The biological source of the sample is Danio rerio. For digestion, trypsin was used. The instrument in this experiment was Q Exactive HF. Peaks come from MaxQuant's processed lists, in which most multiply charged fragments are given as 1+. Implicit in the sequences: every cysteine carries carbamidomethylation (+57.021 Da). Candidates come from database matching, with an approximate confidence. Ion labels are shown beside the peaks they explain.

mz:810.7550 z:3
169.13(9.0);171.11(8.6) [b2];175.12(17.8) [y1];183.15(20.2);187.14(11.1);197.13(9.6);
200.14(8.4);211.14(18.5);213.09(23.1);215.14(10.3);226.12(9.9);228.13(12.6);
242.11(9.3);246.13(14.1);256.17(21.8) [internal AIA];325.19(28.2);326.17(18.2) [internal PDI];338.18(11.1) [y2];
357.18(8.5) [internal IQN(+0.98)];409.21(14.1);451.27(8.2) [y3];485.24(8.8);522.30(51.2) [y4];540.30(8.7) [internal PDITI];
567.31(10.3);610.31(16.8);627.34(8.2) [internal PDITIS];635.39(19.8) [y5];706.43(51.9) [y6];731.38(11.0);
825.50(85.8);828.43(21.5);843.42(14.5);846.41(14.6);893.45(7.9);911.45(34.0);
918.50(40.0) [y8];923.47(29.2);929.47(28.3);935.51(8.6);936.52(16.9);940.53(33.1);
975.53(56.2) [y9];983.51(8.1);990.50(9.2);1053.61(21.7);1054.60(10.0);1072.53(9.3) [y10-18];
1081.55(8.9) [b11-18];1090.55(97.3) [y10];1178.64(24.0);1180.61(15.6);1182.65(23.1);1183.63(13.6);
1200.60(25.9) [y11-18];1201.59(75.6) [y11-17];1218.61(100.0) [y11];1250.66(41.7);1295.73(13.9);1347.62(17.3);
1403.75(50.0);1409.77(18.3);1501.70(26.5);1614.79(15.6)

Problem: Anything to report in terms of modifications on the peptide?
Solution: Yes, the peptide bears deamidation on N14.

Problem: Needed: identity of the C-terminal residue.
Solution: R, arginine.

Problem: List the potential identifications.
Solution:
* VAPDITISSNTIQN(+0.98)GPDAIALYR - firm, 99%

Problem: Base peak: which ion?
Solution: At m/z 1218.61 the ion is y11, which denotes the last 11 residues (QNGPDAIALYR), charge 1+.

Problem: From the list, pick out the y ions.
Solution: y1, y2, y3, y4, y5, y6, y8, y9, y10 and y11.